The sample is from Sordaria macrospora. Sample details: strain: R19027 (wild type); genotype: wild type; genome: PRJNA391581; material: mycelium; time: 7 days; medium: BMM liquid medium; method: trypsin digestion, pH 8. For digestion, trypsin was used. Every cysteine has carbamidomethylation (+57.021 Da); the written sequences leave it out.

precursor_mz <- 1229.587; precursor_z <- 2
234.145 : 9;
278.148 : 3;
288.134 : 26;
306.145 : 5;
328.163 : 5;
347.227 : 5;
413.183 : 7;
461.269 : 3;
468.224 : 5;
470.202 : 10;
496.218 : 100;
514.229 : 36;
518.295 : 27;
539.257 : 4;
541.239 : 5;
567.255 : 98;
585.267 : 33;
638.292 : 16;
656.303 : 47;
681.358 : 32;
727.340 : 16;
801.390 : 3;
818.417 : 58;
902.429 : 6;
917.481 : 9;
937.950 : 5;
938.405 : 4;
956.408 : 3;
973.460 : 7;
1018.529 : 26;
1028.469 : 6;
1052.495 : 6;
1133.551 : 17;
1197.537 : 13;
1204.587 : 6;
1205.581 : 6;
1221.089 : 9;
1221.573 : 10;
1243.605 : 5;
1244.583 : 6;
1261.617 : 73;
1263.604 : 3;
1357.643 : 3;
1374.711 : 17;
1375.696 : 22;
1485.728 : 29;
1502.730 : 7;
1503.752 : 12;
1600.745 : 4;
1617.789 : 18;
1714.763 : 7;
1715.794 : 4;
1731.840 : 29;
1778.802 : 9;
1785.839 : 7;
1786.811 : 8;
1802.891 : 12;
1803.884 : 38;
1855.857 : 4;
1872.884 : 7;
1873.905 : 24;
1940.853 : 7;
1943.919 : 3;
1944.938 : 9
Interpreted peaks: y2+ at 234.145, int FGT-H2O at 288.134, int FGT at 306.145, a3+ at 328.163, y3+ at 347.227, b4+ at 413.183, y4+ at 461.269, b5-H2O+ at 496.218, b5+ at 514.229, y5+ at 518.295, b6-H2O+ at 567.255, b6+ at 585.267, b7-H2O+ at 638.292, b7+ at 656.303, y6+ at 681.358, b8+ at 727.340, y7-NH3+ at 801.390, y7+ at 818.417, y8+ at 917.481, b10-H2O+ at 938.405, b10+ at 956.408, y9+ at 1018.529, y10+ at 1133.551, b12+ at 1197.537, y11+ at 1204.587, y11+ isotope at 1205.581, prec-NH3++ at 1221.089, y12-H2O+ at 1243.605, y12-NH3+ at 1244.583, y12+ at 1261.617, y13+ at 1374.711, y14-NH3+ at 1485.728, y14+ at 1502.730, y15-NH3+ at 1600.745, y15+ at 1617.789, y16+ at 1731.840, y17-NH3+ at 1785.839, y17+ at 1802.891, y18-H2O+ at 1855.857, y18+ at 1873.905, b19+ at 1940.853, y19+ at 1944.938
Best hit: [-17.0265]-QPFGTAAANDQLGADTVHYGNLSK 99%
Theoretical neutral mass: 2457.1561 Da
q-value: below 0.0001
Protein: Dihydroneopterin aldolase/epimerase domain-containing protein (SMACR_04808, A0A8S8ZRG6)
Protein positions: 59-82
Organism: Sordaria macrospora
Measured neutral mass: 2457.159 Da
Order not shown by the fragments: Q1-G4, S23-K24